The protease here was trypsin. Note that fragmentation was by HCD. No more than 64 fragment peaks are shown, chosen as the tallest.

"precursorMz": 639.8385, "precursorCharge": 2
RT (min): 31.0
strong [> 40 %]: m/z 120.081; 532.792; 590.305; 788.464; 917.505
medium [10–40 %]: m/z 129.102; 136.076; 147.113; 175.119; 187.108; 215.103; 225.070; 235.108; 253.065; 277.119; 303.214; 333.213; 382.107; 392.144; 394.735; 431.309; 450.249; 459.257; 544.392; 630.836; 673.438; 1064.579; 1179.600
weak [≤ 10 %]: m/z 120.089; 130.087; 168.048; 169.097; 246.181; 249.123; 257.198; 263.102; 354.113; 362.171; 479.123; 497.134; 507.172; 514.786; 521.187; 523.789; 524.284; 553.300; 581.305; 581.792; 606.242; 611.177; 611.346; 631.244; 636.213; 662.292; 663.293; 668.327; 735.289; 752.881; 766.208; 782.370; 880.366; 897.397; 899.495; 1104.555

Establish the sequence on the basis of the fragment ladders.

Precursor (2+) at m/z 639.8385: neutral mass 1277.662 Da.

The y ions, taken from the C-terminus, build up from water plus a proton (19.018):
y1 175.119: +156.101 = R
y2 303.214: +128.095 = K
y3 431.309: +128.095 = K
y4 544.392: +113.083 = L/I
y5 673.438: +129.046 = E
y6 788.464: +115.026 = D
y7 917.505: +129.041 = E
y8 1064.579: +147.074 = F
y9 1179.600: +115.021 = D
From the final y ion to the whole peptide (MH+): 99.07 = V

From a start of one proton (1.007), the b ions read from the N-terminal end:
b2 215.103: +214.096 = a gap that could be D + V
b3 362.171: +147.068 = F
b5 606.242: +244.071 = a gap that could be D + E, or M(+15.99) + P
b6 735.289: +129.047 = E
b? 1104.555: +369.266 = an unassigned stretch
The whole peptide (MH+ - H2O) lies 156.10 above the last b ion, matching R

Match: VDFEDEIKKR, calculated mass 1277.662 Da. These steps cannot tell L from I.

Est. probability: 0.99
Peak annotations: 120.081 is imm. F | 175.119 is y1 | 187.108 is a2 | 215.103 is b2 | 235.108 is DF-CO internal | 249.123 is FE-CO internal | 257.198 is KK internal | 263.102 is DF internal | 277.119 is FE internal | 303.214 is y2 | 362.171 is b3 | 392.144 is DFE internal | 394.735 is y6^2 | 431.309 is y3 | 450.249 is y7-H2O^2 | 459.257 is y7^2 | 507.172 is DFED internal | 521.187 is FEDE internal | 523.789 is y8-H2O^2 | 532.792 is y8^2 | 544.392 is y4 | 581.792 is y9-NH3^2 | 590.305 is y9^2 | 606.242 is b5 | 630.836 is precursor-H2O^2 | 673.438 is y5 | 735.289 is b6 | 788.464 is y6 | 899.495 is y7-H2O | 917.505 is y7 | 1064.579 is y8 | 1104.555 is b9 | 1179.600 is y9